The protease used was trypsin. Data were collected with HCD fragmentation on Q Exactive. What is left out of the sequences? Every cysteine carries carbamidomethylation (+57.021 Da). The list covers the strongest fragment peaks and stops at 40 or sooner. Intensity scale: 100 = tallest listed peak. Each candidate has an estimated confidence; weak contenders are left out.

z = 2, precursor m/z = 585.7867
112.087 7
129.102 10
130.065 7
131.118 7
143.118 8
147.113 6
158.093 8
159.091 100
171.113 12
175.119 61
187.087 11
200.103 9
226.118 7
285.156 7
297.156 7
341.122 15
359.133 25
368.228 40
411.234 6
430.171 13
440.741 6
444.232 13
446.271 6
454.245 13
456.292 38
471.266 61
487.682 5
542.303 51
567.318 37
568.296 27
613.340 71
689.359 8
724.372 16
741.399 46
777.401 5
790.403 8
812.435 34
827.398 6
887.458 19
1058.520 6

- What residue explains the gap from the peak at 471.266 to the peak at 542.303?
  Taking the difference yields 71.037, in agreement with alanine (A), residue mass 71.037.

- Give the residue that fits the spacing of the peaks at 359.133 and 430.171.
  A difference of 71.038 is observed; it matches alanine (A), residue mass 71.037.

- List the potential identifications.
  GDWAQAAPAQR
Estimated confidence: 0.99

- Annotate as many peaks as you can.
  R-NH3 immonium 112.087, y(1)-NH3 158.093, W immonium 159.091, y(1) 175.119, int. AQ 200.103, int. PAQ 297.156, b(3)-H2O 341.122, b(3) 359.133, b(4) 430.171, y(4) 471.266, y(5) 542.303, y(6) 613.340, y(7)-NH3 724.372, y(7) 741.399, y(8) 812.435

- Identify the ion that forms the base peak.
  m/z 159.091 is labelled W immonium, which refers to the immonium ion of tryptophan.

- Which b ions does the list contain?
  b3 and b4.

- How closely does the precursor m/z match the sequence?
  +0.9 ppm, based on a calculated m/z of 585.7862.